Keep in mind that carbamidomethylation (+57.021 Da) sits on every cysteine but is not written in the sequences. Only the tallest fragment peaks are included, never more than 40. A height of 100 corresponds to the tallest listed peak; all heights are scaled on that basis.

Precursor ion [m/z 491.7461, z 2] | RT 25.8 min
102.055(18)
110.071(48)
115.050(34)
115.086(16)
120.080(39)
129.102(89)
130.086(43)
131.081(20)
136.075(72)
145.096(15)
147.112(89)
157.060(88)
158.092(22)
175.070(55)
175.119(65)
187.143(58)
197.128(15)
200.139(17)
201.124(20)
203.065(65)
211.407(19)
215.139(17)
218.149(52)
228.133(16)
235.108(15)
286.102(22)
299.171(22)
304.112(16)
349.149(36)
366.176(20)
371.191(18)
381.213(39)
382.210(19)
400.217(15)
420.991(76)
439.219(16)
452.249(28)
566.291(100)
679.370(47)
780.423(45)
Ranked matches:
1. SDTLNAYAK	secure
PTMs: none | Molecular formula: C42H67N11O16 | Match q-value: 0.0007 | Precursor neutral mass: 981.478 Da
Assignments: [(147.112, "y(1)"), (218.149, "y(2)"), (381.213, "y(3)"), (452.249, "y(4)"), (566.291, "y(5)"), (679.370, "y(6)"), (780.423, "y(7)"), (203.065, "b(2)"), (304.112, "b(3)"), (129.102, "y(1)-18"), (130.086, "y(1)-17"), (200.139, "y(2)-18"), (201.124, "y(2)-17"), (439.219, "y(8)-18^2"), (286.102, "b(3)-18"), (175.070, "a(2)"), (187.143, "internal TL-28"), (197.128, "internal TL-18"), (215.139, "internal TL"), (228.133, "internal LN"), (235.108, "internal AY"), (299.171, "internal LNA"), (349.149, "internal NAY"), (400.217, "internal TLNA"), (136.075, "immonium Y")]

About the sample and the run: Cleaved with trypsin. Acquisition was done on Q Exactive HF-X.